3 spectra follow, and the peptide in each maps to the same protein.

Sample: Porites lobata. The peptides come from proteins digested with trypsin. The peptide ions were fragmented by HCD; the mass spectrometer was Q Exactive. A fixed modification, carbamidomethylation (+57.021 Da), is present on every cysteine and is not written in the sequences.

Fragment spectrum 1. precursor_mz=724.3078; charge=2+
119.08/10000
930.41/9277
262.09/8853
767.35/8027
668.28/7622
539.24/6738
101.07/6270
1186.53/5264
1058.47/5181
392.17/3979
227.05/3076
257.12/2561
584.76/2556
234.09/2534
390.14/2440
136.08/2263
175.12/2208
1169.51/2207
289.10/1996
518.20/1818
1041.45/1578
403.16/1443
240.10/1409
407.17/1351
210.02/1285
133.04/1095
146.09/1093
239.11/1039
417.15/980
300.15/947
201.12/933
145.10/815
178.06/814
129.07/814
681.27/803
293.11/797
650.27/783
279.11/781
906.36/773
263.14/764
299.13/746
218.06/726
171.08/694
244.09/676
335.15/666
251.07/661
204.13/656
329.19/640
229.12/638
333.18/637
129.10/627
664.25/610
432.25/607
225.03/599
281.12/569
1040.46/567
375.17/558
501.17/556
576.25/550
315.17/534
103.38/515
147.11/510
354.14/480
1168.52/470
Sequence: TCQQYVEFGCR (confidence 99%)
Ion assignments: 101.07 is imm. Q; 133.04 is imm. C(cam); 136.08 is imm. Y; 175.12 is y1; 201.12 is internal VE-CO; 218.06 is internal GC; 229.12 is internal VE; 234.09 is a2; 257.12 is internal QQ; 262.09 is b2; 263.14 is internal YV; 289.10 is internal CQ; 335.15 is y2; 390.14 is b3; 392.17 is y3; 417.15 is internal CQQ; 501.17 is b4-NH3; 518.20 is b4; 539.24 is y4; 584.76 is y9-H2O(2+); 650.27 is y5-H2O; 668.28 is y5; 681.27 is b5; 767.35 is y6; 930.41 is y7; 1040.46 is y8-H2O; 1041.45 is y8-NH3; 1058.47 is y8; 1168.52 is y9-H2O; 1169.51 is y9-NH3; 1186.53 is y9

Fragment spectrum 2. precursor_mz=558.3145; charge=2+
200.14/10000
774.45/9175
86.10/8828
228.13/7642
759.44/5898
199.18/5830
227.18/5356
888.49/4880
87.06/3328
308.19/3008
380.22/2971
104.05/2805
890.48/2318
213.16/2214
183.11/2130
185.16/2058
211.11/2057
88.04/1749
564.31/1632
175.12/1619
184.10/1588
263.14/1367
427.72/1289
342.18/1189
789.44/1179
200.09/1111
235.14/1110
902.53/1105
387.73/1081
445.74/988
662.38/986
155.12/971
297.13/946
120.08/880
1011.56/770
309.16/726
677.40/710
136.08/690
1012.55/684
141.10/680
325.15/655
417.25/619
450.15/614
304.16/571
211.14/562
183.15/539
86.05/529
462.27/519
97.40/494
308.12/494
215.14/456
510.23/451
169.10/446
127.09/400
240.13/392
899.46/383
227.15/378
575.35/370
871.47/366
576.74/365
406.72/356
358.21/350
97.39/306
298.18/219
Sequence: NLNPLFLER (confidence 99%)
Ion assignments: 86.10 is imm. L/I; 87.06 is a1; 120.08 is imm. F; 175.12 is y1; 183.15 is internal PL-CO; 200.14 is a2; 211.11 is b2-NH3; 211.14 is internal PL; 228.13 is b2; 304.16 is y2; 325.15 is b3-NH3; 342.18 is b3; 358.21 is internal PLF; 387.73 is y6(2+); 417.25 is y3; 564.31 is y4; 677.40 is y5; 774.45 is y6; 871.47 is y7-NH3; 888.49 is y7
Apparently also in the isolation window: LIMPSLISSR (2+), giving 227.18 is b2; 462.27 is y4; 575.35 is y5; 662.38 is y6; 759.44 is y7; 890.48 is y8

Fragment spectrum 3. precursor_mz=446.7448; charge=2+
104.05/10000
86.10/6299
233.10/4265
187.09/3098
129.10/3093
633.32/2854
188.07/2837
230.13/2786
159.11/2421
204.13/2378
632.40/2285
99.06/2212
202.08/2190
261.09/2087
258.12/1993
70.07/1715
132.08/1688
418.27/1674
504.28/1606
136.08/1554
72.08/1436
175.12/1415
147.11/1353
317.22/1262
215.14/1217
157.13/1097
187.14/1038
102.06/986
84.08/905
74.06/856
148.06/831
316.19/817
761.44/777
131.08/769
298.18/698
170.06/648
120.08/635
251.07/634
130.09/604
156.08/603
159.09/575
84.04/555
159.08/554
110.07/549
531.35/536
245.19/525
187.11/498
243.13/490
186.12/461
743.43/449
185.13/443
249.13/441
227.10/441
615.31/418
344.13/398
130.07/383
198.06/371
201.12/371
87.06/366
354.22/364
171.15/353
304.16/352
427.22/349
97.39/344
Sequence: METITIGK (confidence 99%)
Ion assignments: 74.06 is imm. T; 84.04 is imm. E-H2O; 84.08 is imm. K-NH3; 86.10 is imm. L/I; 102.06 is imm. E; 104.05 is imm. M; 129.10 is y1-H2O; 130.09 is y1-NH3; 147.11 is y1; 186.12 is y2-H2O; 187.11 is y2-NH3; 201.12 is y4-NH3(2+); 204.13 is y2; 233.10 is a2; 261.09 is b2; 298.18 is internal TIT-H2O; 316.19 is internal TIT; 317.22 is y3; 344.13 is b3-H2O; 418.27 is y4; 531.35 is y5; 632.40 is y6; 743.43 is y7-H2O; 761.44 is y7

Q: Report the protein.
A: Neurexin-4 (PLOB_00044579, A0ABN8PK57).

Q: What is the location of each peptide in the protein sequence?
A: TCQQYVEFGCR (514-524), NLNPLFLER (734-742), METITIGK (962-969).

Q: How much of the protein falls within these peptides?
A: The peptides include 28 of the 1133 residues of the protein (2%).